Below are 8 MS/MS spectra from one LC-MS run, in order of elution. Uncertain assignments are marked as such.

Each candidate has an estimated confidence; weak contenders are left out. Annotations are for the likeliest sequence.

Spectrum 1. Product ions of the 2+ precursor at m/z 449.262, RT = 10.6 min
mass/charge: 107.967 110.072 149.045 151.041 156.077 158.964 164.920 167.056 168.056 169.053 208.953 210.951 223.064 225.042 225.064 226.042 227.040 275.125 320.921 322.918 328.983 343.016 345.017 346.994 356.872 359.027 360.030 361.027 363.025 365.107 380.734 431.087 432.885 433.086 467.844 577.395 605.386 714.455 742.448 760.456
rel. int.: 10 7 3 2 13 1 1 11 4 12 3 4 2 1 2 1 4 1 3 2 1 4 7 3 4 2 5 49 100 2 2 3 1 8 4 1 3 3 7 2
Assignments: -
Top candidate: no peptide assigned
Neutral mass: 896.509 Da

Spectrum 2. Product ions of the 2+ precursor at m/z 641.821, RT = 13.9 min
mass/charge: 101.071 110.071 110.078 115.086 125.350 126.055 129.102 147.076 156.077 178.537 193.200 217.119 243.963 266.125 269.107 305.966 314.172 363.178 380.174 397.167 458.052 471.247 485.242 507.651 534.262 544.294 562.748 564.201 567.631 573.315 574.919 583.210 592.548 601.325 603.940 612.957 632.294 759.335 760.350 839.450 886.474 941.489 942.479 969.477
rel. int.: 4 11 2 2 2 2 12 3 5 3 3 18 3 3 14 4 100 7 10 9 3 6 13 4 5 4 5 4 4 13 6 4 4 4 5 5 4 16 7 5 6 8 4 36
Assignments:
  314.17 y3+
  969.48 b8+
  217.12 y2+
  759.34 b6+
  269.11 b2+
  573.32 internal PHQPL
  485.24 b8++
  110.07 Imm-H
  380.17 b6++
  397.17 b3+
  363.18 internal HQP
  886.47 y8+
  101.07 Imm-Q
  266.13 internal HQ
Top candidate: MHQPHQPLPPT (prob. 99%)
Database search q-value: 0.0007; Neutral mass: 1281.627 Da; Specificity: one end was not made by the enzyme

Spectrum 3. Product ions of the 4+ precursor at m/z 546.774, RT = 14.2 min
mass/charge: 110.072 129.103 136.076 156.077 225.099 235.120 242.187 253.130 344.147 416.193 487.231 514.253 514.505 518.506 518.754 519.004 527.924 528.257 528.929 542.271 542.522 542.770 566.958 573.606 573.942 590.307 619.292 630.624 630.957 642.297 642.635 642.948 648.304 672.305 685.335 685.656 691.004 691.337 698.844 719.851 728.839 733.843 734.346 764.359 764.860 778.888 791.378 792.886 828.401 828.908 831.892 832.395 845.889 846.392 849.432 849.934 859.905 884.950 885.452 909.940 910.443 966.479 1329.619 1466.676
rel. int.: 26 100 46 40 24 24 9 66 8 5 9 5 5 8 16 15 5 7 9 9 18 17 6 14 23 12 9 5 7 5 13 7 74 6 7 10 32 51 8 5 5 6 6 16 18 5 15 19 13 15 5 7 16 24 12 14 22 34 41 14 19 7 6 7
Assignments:
  648.30 y16+++
  253.13 y2+
  691.34 y17+++ M+1
  136.08 Imm-Y
  885.45 b15++ M+1
  156.08 y1+
  884.95 b15++
  691.00 y17+++
  110.07 Imm-H
  235.12 y2-H2O+
  225.10 internal SH
  573.94 y14+++ M+1
  859.91 y14++
  792.89 b13++
  542.52 precursor-NH3++++
  542.77 precursor-NH3++++ M+1
  518.75 y17++++ M+1
  519.00 y17++++ M+2
  791.38 y13++
  573.61 y14+++
  849.93 b14++ M+1
  590.31 b15+++
  849.43 b14++
  542.27 precursor-H2O++++
  242.19 b2+
  528.93 b13+++
  619.29 y15+++
  487.23 y4+
  518.51 y17++++
  966.48 b16++
  528.26 b9++
  527.92 y13+++
  416.19 y3+
Top candidate: LKSHHGEHERPEFIAYPH (prob. 99%)
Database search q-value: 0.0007; Neutral mass: 2183.067 Da; Specificity: one end was not made by the enzyme

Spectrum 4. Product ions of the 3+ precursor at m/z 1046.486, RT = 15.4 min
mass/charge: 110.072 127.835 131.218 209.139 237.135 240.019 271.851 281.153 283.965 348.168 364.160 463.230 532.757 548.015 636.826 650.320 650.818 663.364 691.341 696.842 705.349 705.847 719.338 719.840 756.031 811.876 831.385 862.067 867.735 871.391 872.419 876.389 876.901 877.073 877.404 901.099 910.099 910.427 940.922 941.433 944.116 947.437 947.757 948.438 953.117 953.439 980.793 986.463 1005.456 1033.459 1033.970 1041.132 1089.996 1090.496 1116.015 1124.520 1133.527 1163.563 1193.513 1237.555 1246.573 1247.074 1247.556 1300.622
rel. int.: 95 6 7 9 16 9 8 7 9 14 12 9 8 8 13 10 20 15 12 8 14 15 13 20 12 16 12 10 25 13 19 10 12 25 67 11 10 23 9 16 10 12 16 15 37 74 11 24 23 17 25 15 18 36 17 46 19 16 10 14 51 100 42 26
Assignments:
  1247.07 b22++ M+1
  110.07 Imm-H
  1246.57 b22++
  1124.52 b20-H2O++
  1090.50 b19++ M+1
  1300.62 b11+
  910.43 y16-H2O++
  650.82 b11++
  719.84 b12++ M+1
  1133.53 b20++
  872.42 y7+
  1090.00 b19++
  1033.46 b18++
  1163.56 b10+
  811.88 b14++
  941.43 y8-H2O+
  663.36 b5+
  1237.56 b22-H2O++
  719.34 b12++
  364.16 internal PEH
  691.34 internal PEHVEV
  876.39 b15++
  463.23 internal PEHV
  940.92 b16++
  281.15 y2+
Top candidate: RQQLHGQEQ[Deamidated]GHHGQEEQGLSPEHVEVY (prob. 30%); else RQQLHGQ[Deamidated]EQGHHGQEEQGLSPEHVEVY (prob. 20%); else RQQ[Deamidated]LHGQEQGHHGQEEQGLSPEHVEVY (prob. 15%); else RQ[Deamidated]QLHGQEQGHHGQEEQGLSPEHVEVY (prob. 15%)
Neutral mass: 3136.436 Da

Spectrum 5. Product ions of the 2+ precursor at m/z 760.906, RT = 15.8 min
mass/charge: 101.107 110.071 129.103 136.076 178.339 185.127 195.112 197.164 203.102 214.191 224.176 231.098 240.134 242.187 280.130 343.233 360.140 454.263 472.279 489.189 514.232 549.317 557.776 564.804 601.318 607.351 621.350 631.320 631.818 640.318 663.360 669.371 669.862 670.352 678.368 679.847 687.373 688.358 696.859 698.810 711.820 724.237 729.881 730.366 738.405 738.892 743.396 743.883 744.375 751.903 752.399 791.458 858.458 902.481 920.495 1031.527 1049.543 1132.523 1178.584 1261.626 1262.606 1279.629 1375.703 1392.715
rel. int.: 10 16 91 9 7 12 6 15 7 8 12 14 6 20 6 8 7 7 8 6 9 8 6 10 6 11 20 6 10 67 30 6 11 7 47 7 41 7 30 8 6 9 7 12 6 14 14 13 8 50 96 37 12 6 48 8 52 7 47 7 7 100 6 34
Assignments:
  1279.63 y10+
  752.40 precursor-NH3++
  640.32 y10++
  1049.54 y8+
  751.90 precursor-H2O++
  920.50 y7+
  1178.58 y9+
  678.37 b11++
  791.46 y6+
  1392.72 y11+
  663.36 y5+
  696.86 y11++
  242.19 b2+
  621.35 b10++
  231.10 internal TE
  730.37 b6+
  224.18 b2-H2O+
  858.46 b7+
  669.86 b11-NH3++
  101.11 a1+
  564.80 b9++
  343.23 b3+
  472.28 b4+
  214.19 a2+
  1031.53 y8-H2O+
  549.32 y4+
  360.14 internal TEE
  203.10 internal TE-CO
  1262.61 y10-NH3+
  454.26 b4-H2O+
  1261.63 y10-H2O+
  902.48 y7-H2O+
  1375.70 y11-NH3+
  669.37 b11-H2O++
  631.32 y10-H2O++
  601.32 b5+
  280.13 y2+
Top candidate: KLTEEEKNRLNF (prob. 99%)
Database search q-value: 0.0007; Neutral mass: 1519.797 Da; Specificity: one end was not made by the enzyme

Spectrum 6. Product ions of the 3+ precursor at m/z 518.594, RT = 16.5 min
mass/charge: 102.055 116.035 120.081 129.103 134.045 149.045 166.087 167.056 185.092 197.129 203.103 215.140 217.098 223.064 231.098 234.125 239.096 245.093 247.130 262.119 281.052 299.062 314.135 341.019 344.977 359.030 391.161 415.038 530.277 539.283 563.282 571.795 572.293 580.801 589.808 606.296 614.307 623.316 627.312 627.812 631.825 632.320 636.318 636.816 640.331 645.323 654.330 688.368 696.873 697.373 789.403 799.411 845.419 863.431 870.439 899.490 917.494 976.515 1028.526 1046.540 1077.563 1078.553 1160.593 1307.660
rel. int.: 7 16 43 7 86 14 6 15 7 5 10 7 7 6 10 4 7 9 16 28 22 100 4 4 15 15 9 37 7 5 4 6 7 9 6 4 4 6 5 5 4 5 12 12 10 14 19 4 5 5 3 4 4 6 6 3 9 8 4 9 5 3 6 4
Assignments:
  134.05 y1+
  120.08 Imm-F
  262.12 b2+
  654.33 b11++
  247.13 y2+
  116.04 y1-H2O+
  645.32 b11-H2O++
  231.10 internal TE
  203.10 internal TT
  391.16 b3+
  580.80 b10-H2O++
  245.09 b2-NH3+
  976.52 b8+
  530.28 b9-H2O++
  102.06 Imm-E
  185.09 internal TT-H2O
  215.14 internal LT
  589.81 b10++
  1160.59 b10-H2O+
  863.43 b7+
  539.28 b9++
  1077.56 b9+
  197.13 internal LT-H2O
  234.13 a2+
  845.42 b7-H2O+
  1307.66 b11+
  606.30 b5+
Top candidate: FNEKSKELTTEID (prob. 99%)
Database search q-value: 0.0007; Neutral mass: 1552.760 Da; Specificity: one end was not made by the enzyme

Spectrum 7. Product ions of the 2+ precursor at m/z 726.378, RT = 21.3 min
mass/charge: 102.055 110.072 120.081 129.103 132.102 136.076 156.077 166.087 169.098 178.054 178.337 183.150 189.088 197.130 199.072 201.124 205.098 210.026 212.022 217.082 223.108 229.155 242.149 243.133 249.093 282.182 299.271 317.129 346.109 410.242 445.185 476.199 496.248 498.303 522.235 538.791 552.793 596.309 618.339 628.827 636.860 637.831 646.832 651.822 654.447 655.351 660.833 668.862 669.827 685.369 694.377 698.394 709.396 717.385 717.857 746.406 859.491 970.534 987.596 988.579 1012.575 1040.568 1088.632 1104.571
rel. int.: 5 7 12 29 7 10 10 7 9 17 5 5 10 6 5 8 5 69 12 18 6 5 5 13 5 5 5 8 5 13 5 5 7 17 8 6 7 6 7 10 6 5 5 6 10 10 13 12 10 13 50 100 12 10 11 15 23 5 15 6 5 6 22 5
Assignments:
  694.38 precursor-CH4SO++
  859.49 y7+
  1088.63 y9+
  217.08 b2+
  987.60 y8+
  746.41 y6+
  243.13 y2-H2O+
  660.83 b11++
  668.86 y11++
  717.86 precursor-NH3++
  189.09 a2+
  496.25 b8++
  618.34 y10++
  552.79 b9++
  132.10 y1+
  651.82 b11-H2O++
  636.86 y11-CH4SO++
  596.31 b10++
  199.07 b2-H2O+
  346.11 b3-H2O+
  102.06 Imm-E
  1104.57 b9+
Top candidate: DTM[Oxidation]TKLRELSEL (prob. 90%)
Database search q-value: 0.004; Neutral mass: 1450.741 Da; Specificity: one end was not made by the enzyme

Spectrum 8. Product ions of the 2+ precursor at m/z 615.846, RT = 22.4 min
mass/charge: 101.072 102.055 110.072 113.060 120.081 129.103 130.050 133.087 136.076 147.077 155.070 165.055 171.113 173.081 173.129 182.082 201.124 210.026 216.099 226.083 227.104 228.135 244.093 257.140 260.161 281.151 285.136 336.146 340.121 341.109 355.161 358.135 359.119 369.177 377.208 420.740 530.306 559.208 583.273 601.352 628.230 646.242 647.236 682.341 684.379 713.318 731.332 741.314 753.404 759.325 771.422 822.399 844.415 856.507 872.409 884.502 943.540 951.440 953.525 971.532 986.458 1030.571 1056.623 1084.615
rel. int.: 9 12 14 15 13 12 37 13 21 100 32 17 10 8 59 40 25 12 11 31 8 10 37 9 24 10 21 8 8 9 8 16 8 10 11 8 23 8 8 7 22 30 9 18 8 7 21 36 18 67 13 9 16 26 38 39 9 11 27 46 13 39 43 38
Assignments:
  147.08 y1+
  173.13 a2+
  971.53 b9+
  1056.62 a10+
  884.50 b8+
  1030.57 y9+
  1084.62 b10+
  130.05 y1-NH3+
  953.53 b9-H2O+
  856.51 a8+
  201.12 b2+
  260.16 y2+
  120.08 Imm-F
  943.54 a9+
  101.07 Imm-Q
  601.35 b5+
Top candidate: SLPRFPSVSLQ (prob. 99%)
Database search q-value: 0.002; Neutral mass: 1229.677 Da; Specificity: one end was not made by the enzyme

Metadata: Origin (species): Homo sapiens. Experimental condition: material: sperm; extract: acid-extracted protamines, gel bands of protamine 1 and 2. Protein cleavage by chymotrypsin. Mass spectrometer used: Orbitrap Fusion Lumos.